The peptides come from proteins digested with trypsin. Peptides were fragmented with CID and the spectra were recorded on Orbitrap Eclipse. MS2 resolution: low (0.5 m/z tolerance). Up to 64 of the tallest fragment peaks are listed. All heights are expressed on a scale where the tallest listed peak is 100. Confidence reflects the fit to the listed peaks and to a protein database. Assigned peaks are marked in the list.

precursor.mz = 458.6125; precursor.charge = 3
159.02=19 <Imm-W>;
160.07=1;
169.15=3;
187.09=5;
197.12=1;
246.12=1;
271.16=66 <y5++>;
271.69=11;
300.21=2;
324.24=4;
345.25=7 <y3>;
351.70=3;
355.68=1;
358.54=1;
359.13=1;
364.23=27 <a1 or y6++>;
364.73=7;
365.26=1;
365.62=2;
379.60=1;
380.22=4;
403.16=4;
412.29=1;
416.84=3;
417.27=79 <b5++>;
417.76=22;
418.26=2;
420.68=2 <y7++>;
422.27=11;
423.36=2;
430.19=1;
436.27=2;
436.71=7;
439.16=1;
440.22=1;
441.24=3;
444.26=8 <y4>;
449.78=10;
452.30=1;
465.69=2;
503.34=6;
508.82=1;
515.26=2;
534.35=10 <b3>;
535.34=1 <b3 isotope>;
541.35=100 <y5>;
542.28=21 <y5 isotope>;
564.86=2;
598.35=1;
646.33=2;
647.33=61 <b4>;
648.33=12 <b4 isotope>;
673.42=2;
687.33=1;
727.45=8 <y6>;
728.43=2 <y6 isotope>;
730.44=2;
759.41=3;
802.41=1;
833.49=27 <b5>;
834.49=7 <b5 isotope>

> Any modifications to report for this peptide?
Yes, this peptide carries a TMTpro tag on the N-terminus.

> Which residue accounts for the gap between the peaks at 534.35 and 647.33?
The two peaks differ by 112.98; this matches leucine or isoleucine (L/I), residue mass 113.08.

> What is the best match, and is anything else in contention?
[TMTpro]-SAALWPVVAR
Posterior probability: 99%